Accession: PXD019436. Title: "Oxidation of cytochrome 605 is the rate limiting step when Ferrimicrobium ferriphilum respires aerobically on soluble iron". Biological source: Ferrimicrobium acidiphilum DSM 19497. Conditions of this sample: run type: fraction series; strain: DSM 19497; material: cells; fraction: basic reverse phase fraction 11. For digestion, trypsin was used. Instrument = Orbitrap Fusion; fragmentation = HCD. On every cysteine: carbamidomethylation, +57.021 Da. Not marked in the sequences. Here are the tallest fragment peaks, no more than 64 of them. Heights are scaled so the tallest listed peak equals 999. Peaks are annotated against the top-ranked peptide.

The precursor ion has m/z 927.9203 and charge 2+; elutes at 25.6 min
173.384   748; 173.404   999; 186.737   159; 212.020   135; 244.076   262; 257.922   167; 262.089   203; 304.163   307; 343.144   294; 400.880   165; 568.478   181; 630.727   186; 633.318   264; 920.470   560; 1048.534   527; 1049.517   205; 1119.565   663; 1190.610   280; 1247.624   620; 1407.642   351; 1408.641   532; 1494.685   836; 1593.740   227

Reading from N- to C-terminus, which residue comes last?
Arginine (R)

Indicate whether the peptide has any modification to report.
Negative.

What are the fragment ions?
y(2) at 304.16 | y(5) at 633.32 | y(8) at 920.47 | y(9) at 1048.53 | y(10) at 1119.57 | y(11) at 1190.61 | y(12) at 1247.62 | y(13) at 1407.64 | y(14) at 1494.69 | y(15) at 1593.74 | b(2) at 262.09 | b(2)-H2O at 244.08 | b(3)-H2O at 343.14 | y(13) iso1 at 1408.64

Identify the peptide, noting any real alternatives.
CTVSCGAAQSSITLDER
Posterior probability: 99%